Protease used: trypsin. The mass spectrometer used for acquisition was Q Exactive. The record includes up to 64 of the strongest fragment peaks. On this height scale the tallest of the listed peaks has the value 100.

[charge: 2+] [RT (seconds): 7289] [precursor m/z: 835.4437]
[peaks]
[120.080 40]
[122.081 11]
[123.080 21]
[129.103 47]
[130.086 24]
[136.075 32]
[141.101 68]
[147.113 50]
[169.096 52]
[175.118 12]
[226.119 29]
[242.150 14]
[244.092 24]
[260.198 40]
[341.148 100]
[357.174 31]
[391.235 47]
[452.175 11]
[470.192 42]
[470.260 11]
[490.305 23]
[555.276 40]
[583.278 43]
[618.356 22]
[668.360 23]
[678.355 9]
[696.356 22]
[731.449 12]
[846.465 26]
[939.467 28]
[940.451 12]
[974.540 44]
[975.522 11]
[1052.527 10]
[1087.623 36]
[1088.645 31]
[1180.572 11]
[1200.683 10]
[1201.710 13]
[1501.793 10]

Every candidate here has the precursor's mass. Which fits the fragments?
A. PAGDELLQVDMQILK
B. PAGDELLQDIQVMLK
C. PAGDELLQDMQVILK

B, i.e. PAGDELLQDIQVMLK.

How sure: very high, 99%
Interpreted peaks: {"129.103": "y1-H2O+", "130.086": "y1-NH3+", "141.101": "a2+", "147.113": "y1+", "169.096": "b2+", "226.119": "b3+", "242.150": "int. LQ", "244.092": "int. QD", "260.198": "y2+", "341.148": "b4+", "357.174": "int. LQD", "391.235": "y3+", "452.175": "b5-H2O+", "470.192": "b5+", "470.260": "int. LLQD", "490.305": "y4+", "555.276": "a6+", "583.278": "b6+", "618.356": "y5+", "668.360": "a7+", "678.355": "b7-H2O+", "696.356": "b7+", "731.449": "y6+", "846.465": "y7+", "974.540": "y8+", "1052.527": "b10+", "1087.623": "y9+", "1180.572": "b11+", "1200.683": "y10+", "1501.793": "y13+"}